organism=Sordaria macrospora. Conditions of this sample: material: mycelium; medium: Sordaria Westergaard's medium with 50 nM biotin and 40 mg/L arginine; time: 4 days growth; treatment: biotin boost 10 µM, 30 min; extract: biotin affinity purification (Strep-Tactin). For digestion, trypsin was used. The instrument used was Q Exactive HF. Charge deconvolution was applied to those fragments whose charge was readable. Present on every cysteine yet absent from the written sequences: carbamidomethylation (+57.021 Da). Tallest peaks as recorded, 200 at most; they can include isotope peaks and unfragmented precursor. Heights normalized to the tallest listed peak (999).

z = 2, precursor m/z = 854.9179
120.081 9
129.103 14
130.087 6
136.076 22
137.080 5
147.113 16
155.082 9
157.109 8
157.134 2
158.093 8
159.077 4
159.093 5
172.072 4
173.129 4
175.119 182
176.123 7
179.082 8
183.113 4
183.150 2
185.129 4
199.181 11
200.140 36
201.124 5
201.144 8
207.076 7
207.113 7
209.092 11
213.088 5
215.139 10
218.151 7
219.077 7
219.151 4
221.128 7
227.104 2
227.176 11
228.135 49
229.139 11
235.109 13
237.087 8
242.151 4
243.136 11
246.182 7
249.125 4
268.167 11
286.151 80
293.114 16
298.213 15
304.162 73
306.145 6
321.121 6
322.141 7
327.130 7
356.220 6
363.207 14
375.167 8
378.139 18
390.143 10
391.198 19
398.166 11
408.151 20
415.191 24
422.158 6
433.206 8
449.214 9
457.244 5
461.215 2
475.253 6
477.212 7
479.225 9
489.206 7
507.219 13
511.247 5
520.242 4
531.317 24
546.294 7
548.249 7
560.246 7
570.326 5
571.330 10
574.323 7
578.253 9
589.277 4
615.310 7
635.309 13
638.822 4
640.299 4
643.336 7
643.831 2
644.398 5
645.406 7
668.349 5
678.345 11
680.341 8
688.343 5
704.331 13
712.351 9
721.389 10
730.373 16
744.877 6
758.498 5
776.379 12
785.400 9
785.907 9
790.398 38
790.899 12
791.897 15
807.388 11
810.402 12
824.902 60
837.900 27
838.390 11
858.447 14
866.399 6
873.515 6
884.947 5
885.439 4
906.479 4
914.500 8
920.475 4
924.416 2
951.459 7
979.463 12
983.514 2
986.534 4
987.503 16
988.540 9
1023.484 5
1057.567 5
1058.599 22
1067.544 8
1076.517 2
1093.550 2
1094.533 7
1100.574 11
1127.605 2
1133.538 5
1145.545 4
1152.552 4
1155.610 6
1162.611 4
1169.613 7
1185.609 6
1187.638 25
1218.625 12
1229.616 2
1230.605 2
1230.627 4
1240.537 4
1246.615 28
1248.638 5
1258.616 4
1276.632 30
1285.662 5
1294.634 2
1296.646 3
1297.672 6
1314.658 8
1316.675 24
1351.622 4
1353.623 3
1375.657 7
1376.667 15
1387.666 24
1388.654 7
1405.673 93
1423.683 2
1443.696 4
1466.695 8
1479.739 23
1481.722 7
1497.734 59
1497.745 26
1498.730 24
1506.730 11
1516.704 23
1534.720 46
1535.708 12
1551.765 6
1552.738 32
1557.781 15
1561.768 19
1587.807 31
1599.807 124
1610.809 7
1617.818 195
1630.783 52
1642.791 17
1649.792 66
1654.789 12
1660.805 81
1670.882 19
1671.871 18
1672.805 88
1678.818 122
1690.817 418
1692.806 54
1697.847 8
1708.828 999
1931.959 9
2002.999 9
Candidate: unassigned